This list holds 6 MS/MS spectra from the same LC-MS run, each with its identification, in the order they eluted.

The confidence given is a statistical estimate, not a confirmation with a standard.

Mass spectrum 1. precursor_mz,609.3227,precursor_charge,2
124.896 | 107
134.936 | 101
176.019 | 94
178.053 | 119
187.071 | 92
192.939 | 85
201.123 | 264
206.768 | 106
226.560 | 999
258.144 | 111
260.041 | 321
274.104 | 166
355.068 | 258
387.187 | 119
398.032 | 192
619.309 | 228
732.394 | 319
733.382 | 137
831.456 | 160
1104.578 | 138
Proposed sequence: LSGEVLSGEAQK
ID confidence: 90%
Lower-ranked matches: n/a
Formula: C51H88N14O20; Intensity explained: 33%
Peak assignments:
m/z 201.12: b2
m/z 258.14: b3
m/z 274.10: SGE internal
m/z 387.19: b4
m/z 619.31: y6
m/z 732.39: y7
m/z 831.46: y8

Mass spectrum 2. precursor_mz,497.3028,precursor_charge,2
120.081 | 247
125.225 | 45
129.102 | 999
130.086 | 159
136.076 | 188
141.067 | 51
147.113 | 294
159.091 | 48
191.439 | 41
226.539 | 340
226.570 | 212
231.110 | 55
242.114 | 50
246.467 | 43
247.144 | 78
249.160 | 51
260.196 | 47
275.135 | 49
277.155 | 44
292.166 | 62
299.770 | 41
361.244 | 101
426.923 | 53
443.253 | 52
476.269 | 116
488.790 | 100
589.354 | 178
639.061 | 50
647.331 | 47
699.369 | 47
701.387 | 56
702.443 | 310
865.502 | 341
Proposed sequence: KYIIDTLK
ID confidence: 99%
Lower-ranked matches: n/a
Formula: C47H80N10O13; Intensity explained: 67%
Peak assignments:
m/z 129.10: y1-H2O
m/z 130.09: y1-NH3
m/z 136.08: immonium Y
m/z 147.11: y1
m/z 249.16: YI-CO internal
m/z 260.20: y2
m/z 275.14: b2-NH3
m/z 277.16: YI internal
m/z 292.17: b2
m/z 361.24: y3
m/z 443.25: IIDT internal
m/z 476.27: y4
m/z 488.79: precursor-NH3^2
m/z 589.35: y5
m/z 702.44: y6
m/z 865.50: y7

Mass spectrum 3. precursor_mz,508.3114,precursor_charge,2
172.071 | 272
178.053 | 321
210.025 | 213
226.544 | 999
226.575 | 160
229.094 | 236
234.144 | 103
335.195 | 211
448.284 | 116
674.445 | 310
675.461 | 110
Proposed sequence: NGGILIITSK
ID confidence: 99%
Lower-ranked matches: n/a
Formula: C45H82N12O14; Intensity explained: 41%
Peak assignments:
m/z 172.07: b2
m/z 229.09: b3
m/z 234.14: y2
m/z 335.20: y3
m/z 448.28: y4
m/z 674.45: y6

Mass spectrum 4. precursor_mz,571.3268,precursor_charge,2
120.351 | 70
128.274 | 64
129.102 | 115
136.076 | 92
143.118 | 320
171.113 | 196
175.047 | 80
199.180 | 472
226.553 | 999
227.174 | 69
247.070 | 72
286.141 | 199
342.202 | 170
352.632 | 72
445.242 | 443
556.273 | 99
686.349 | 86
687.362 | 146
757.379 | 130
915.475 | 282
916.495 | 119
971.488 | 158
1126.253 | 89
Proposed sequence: LIDIIEPNSK
ID confidence: 90%
Lower-ranked matches: n/a
Formula: C51H88N12O17; Intensity explained: 40%
Peak assignments:
m/z 129.10: y1-H2O
m/z 199.18: a2
m/z 227.17: b2
m/z 342.20: b3
m/z 445.24: y4
m/z 556.27: y5-H2O
m/z 687.36: y6
m/z 915.48: y8

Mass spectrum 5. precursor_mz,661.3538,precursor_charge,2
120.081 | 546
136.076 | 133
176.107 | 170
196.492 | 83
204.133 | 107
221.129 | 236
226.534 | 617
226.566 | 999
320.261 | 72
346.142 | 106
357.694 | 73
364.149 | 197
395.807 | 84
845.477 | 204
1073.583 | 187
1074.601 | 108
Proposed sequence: FTDITNLALEGK
ID confidence: 90%
Lower-ranked matches: n/a
Formula: C59H96N14O20; Intensity explained: 40%
Peak assignments:
m/z 120.08: immonium F
m/z 204.13: y2
m/z 221.13: a2
m/z 346.14: b3-H2O
m/z 364.15: b3
m/z 845.48: y8
m/z 1073.58: y10

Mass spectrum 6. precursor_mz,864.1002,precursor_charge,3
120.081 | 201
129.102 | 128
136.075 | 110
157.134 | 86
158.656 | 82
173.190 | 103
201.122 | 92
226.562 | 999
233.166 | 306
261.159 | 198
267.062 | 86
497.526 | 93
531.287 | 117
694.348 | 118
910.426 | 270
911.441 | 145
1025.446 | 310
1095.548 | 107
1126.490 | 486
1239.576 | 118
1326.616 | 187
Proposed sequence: FIAGLKDWYGISITDSEYENLR
ID confidence: 90%
Lower-ranked matches: n/a
Formula: C119H176N28O37; Intensity explained: 58%
Peak assignments:
m/z 120.08: immonium F
m/z 136.08: immonium Y
m/z 201.12: IS internal
m/z 233.17: a2
m/z 261.16: b2
m/z 531.29: y4
m/z 694.35: y5
m/z 910.43: y7
m/z 1025.45: y8
m/z 1126.49: y9
m/z 1239.58: y10
m/z 1326.62: y11

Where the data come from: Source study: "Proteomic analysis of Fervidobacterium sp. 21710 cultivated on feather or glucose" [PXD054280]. The study asks which enzymes the thermophilic anaerobic bacterium Fervidobacterium sp. 21710 uses to degrade chicken feather keratin. Cells were grown with feather or glucose as sole carbon source, and both the cellular proteome and the exoproteome were analysed by label-free shotgun proteomics and compared between feather and glucose cultures. Proteins extracted by bead-beating, short SDS-PAGE migration, single band excised, cysteines alkylated, trypsin digestion; peptides analysed on Orbitrap Exploris 480 in data-dependent mode; spectral counting. Conditions of this sample: organism: Fervidobacterium sp; strain: DSM 21710; genome: CP126500. Protease for the digest: trypsin. Acquisition was done on Orbitrap Exploris 480.